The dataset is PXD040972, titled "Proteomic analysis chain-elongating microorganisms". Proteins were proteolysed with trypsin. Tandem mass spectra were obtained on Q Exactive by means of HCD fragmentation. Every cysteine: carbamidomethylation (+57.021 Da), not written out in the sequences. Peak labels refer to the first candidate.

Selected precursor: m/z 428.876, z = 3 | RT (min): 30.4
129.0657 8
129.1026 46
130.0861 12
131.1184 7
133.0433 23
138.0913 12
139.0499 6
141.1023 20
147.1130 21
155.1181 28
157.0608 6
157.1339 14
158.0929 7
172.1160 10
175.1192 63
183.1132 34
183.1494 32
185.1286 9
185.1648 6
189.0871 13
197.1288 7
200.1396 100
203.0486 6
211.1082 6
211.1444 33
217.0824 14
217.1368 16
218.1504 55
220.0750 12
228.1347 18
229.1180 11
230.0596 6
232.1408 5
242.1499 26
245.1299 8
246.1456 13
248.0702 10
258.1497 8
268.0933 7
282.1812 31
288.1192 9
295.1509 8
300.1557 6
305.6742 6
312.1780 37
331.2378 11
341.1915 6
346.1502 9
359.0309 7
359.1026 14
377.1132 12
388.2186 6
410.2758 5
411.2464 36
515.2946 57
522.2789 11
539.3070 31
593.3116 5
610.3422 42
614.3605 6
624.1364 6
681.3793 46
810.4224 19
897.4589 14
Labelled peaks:
- 133.0433: imm(C(cam))
- 158.0929: y1-NH3
- 175.1192: y1
- 200.1396: a2
- 211.1082: b2-NH3
- 228.1347: b2
- 288.1192: internal SEA
- 295.1509: y2-NH3
- 305.6742: y5++
- 312.1780: y2
- 341.1915: y6++
- 359.1026: internal CSE-H2O
- 377.1132: internal CSE
- 411.2464: y3
- 522.2789: y4-NH3
- 539.3070: y4
- 593.3116: y5-NH3
- 610.3422: y5
- 681.3793: y6
- 810.4224: y7
- 897.4589: y8
Proposed sequence: NLCSEAAQVHR
Probability: 99%
Monoisotopic mass: 1283.6041 Da | Share of listed intensity explained: 43% | Cleavages seen: 9 of 10 | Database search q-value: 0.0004 | Order not shown by the fragments: N1-L2